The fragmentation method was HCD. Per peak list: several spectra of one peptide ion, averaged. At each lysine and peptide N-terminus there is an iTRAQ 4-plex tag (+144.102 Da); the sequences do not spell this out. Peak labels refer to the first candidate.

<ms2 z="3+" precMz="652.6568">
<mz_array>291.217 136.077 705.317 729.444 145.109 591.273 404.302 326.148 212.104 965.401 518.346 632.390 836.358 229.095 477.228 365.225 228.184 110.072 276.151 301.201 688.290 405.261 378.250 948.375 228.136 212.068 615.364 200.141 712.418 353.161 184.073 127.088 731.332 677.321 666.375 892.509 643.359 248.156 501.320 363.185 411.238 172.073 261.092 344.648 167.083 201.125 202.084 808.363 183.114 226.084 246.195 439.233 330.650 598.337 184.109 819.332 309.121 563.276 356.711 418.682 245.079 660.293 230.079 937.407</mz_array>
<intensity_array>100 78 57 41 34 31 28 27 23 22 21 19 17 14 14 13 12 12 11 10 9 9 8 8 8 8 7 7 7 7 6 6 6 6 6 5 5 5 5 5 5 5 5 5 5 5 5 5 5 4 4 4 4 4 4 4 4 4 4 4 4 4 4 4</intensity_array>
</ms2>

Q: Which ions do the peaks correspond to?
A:
* 291.22 = y1+ +K
* 404.30 = y2+ +I
* 518.35 = y3+ +N
* 632.39 = y4+ +N
* 729.44 = y5+ +P
* 365.23 = y5++
* 892.51 = y6+ +Y
* 276.15 = b1+ +M
* 363.19 = b2+ +S
* 477.23 = b3+ +N
* 591.27 = b4+ +N
* 705.32 = b5+ +N
* 836.36 = b6+ +M
* 965.40 = b7+ +E
* 501.32 = y3-NH3+
* 615.36 = y4-NH3+
* 712.42 = y5-NH3+
* 356.71 = y5-NH3++
* 688.29 = b5-NH3+
* 819.33 = b6-NH3+
* 948.38 = b7-NH3+
* 248.16 = a1+
* 563.28 = a4+
* 677.32 = a5+
* 808.36 = a6+
* 937.41 = a7+
* 184.07 = SN-H2O internal
* 184.11 = PN-CO internal
* 200.14 = NI-CO internal
* 202.08 = SN internal
* 212.10 = PN internal
* 228.14 = NI internal
* 229.10 = NN internal
* 261.09 = ME internal
* 326.15 = PNN internal
* 439.23 = PNNI internal
* 136.08 = immonium Y
* 145.11 = whole tag

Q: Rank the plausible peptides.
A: {"MSNNNMEVYPNNIK": "99%"}

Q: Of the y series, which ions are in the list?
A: y1, y2, y3, y4, y5 and y6.

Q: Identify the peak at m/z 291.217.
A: The ion at m/z 291.217 is y1+, corresponding to the last residue (K), charge 1+.